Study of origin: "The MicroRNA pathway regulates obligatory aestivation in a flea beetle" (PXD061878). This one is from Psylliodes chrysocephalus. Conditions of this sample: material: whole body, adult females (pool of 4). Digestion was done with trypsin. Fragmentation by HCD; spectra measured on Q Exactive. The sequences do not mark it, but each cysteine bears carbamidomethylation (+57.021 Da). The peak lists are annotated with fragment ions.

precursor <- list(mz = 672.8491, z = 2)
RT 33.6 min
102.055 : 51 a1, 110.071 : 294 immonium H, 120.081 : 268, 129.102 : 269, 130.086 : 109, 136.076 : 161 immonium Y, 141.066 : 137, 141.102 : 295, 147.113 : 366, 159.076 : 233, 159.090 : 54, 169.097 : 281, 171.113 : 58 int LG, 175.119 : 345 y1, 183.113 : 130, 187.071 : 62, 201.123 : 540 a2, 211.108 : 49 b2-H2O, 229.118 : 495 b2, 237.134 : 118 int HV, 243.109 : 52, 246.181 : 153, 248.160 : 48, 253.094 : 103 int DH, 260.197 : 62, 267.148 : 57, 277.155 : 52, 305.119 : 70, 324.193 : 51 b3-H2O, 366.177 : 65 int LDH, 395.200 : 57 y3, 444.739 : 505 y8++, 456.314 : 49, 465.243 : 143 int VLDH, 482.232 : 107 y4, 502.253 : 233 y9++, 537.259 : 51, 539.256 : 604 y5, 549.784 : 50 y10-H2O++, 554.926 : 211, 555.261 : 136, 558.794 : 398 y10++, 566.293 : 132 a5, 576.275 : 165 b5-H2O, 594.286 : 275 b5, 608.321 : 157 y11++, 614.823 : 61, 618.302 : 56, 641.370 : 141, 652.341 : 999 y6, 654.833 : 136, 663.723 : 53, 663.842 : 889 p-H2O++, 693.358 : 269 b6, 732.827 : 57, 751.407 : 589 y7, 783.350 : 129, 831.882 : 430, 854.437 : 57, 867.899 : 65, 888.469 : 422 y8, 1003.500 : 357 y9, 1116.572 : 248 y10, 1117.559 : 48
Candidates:
* EVLDHVLGSGYR | 0.99
Modified residues: none; Formula: C59H93N17O19; Share of listed intensity explained: 67%; Cleavages seen: 10 of 11; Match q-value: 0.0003; From protein: NADP-dependent oxidoreductase domain-containing protein (PSYICH_LOCUS9235, A0A9P0GFQ7); Species: Psylliodes chrysocephalus; Order taken from the database: G10-Y11